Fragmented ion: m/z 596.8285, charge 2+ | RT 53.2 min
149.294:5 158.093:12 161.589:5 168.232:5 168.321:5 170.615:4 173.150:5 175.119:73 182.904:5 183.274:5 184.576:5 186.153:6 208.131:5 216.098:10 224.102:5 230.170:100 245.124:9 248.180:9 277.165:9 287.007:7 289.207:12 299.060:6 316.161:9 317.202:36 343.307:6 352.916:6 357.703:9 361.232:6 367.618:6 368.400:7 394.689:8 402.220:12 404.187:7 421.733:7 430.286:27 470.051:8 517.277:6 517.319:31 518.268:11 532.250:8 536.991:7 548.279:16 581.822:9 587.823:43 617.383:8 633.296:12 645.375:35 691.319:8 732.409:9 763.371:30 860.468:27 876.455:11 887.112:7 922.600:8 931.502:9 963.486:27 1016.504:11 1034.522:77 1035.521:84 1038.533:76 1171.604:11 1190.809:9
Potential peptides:
#1 [TMT6plex]-SLSQSQASR [99%]
Formula: C45[13C]4H86N15[15N]O18
Calculated mass: 1191.6411 Da
Precursor mass error: +1.2 ppm
Matched intensity: 47%
Cleavages seen: 8 of 8
Neutral mass: 1191.642 Da
Cleavage: one end was not made by the enzyme
What each peak is: y1-17 = 158.093 | y1 = 175.119 | intact tag = 230.170 | y2-17 = 245.124 | a1 = 289.207 | y3-17 = 316.161 | b1 = 317.202 | b2 = 430.286 | b3 = 517.319 | y5 = 548.279 | prec-18(2+) = 587.823 | a4 = 617.383 | b4 = 645.375 | b5 = 732.409 | y7 = 763.371 | b6 = 860.468 | y8 = 876.455 | b7 = 931.502

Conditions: Sample origin: Homo sapiens. Experimental condition: material: lung tissue; clinical group: never-smoker lung adenocarcinoma without EGFR or ALK alteration; extract: tryptic peptides, high-pH reversed-phase fraction, global proteome; fraction: 12. Digest: trypsin. Acquired on Q Exactive with HCD.